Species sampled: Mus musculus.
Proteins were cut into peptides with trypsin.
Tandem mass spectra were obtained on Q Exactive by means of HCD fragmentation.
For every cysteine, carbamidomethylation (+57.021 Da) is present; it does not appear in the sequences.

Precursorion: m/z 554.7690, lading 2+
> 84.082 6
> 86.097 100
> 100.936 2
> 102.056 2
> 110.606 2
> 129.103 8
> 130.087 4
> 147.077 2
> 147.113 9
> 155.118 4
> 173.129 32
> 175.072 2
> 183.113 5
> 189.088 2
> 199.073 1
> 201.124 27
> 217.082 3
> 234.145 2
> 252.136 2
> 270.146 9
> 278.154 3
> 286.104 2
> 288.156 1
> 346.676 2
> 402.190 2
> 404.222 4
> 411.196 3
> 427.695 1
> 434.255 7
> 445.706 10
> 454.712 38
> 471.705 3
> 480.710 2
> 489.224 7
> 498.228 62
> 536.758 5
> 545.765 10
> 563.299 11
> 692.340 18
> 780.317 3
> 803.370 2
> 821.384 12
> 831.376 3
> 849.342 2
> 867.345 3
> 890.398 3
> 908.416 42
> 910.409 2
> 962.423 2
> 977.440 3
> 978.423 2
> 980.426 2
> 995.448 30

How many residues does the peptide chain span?
The peptide is 9 residues long.

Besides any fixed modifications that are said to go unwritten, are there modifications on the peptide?
No, none.

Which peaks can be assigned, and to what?
y1 147.11, y2 278.15, y3 434.26, y4 563.30, y5 692.34, y5++ 346.68, y6 821.38, y6++ 411.20, y7 908.42, y7++ 454.71, y8 995.45, y8++ 498.23, b2 201.12, b3 288.16, b8 962.42, y1-H2O 129.10, y1-NH3 130.09, y6-H2O 803.37, y6-H2O++ 402.19, y7-H2O 890.40, y7-H2O++ 445.71, y8-H2O 977.44, y8-NH3 978.42, y8-H2O++ 489.22, b2-H2O 183.11, b3-H2O 270.15, a2 173.13, precursor-H2O++ 545.77, int. SS-CO 147.08, int. SS 175.07, int. SE-CO 189.09, int. SE-H2O 199.07, int. SE 217.08, immonium K-NH3 84.08, immonium L/I 86.10, immonium E 102.06

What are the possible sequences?
ISSEEERMK, probability 0.99

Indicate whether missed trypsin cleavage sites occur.
The enzyme failed to cut after R7, giving a count of 1.

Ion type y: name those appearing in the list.
y1, y2, y3, y4, y5, y6, y7 and y8.

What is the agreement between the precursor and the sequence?
m/z (calc) = 554.7688; error = +0.4 ppm.

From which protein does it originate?
MICOS complex subunit Mic19 (Chchd3, Q9CRB9), residues 111 to 119.